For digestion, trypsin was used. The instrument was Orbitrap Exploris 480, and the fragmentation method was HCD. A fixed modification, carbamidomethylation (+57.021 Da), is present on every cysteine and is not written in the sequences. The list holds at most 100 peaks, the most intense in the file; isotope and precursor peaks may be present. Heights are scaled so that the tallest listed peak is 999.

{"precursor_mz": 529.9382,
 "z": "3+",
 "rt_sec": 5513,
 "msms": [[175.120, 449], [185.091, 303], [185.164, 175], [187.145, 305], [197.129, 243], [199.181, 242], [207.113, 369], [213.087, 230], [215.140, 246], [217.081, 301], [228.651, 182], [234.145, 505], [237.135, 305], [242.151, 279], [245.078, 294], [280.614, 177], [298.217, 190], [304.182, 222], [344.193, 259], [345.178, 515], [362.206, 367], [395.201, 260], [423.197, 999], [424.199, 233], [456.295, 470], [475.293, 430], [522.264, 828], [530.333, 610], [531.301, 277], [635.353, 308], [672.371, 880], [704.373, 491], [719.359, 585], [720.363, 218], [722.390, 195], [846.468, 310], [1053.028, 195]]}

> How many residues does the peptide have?
Length: 14 residues.

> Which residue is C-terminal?
It is lysine (K).

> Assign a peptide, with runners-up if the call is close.
N[+0.9840]GIHVISFDELQSK 0.98

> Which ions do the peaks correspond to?
217.08: int DE-CO; 234.15: y_2; 237.14: int HV; 242.15: int LQ; 245.08: int DE; 344.19: y_3-H2O; 345.18: y_3-NH3; 362.21: y_3; 423.20: b_4; 424.20: b_4 iso1; 475.29: y_4; 522.26: b_5; 635.35: b_6; 704.37: b_7-H2O; 719.36: y_6; 720.36: y_6 iso1; 722.39: b_7

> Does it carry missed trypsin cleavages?
No, none.

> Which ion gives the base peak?
That peak, m/z 423.197, is b_4: the first 4 residues (NGIH), charge 1+.